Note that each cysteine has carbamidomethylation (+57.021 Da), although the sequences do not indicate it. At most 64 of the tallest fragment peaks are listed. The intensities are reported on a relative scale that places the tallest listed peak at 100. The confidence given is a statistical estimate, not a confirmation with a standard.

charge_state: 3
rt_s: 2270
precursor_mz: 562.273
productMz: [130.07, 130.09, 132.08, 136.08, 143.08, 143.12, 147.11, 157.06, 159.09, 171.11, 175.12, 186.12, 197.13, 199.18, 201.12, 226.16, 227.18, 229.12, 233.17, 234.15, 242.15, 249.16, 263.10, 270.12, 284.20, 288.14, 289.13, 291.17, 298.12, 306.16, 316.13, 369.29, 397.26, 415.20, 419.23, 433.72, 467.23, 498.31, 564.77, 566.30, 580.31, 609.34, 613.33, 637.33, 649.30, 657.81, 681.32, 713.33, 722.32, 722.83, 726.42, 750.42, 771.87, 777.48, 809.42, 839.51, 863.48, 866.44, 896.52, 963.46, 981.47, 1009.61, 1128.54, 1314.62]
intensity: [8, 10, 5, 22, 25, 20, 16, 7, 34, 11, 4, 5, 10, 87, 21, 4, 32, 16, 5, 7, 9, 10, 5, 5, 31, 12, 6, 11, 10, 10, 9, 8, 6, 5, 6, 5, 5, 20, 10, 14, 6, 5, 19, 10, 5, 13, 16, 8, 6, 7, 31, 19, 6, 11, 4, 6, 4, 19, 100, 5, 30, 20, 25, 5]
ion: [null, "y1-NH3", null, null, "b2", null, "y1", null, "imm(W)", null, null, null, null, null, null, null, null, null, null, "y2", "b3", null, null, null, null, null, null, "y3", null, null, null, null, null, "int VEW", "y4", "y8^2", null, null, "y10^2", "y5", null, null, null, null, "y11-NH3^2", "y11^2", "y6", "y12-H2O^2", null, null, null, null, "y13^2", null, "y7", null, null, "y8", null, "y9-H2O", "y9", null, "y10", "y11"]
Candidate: AAVEWFDGKDFQGSK
Confidence: high
Calculated monoisotopic mass: 1683.7893 Da | Matched intensity: 31% | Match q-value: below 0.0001 | Taxon: Mus musculus | Measured neutral mass: 1683.797 Da | Residues whose order the peaks leave open: none

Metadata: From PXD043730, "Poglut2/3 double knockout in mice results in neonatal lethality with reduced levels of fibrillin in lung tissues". Material from Mus musculus was analysed. Digestion was done with trypsin. Run on Q Exactive, fragmented with HCD.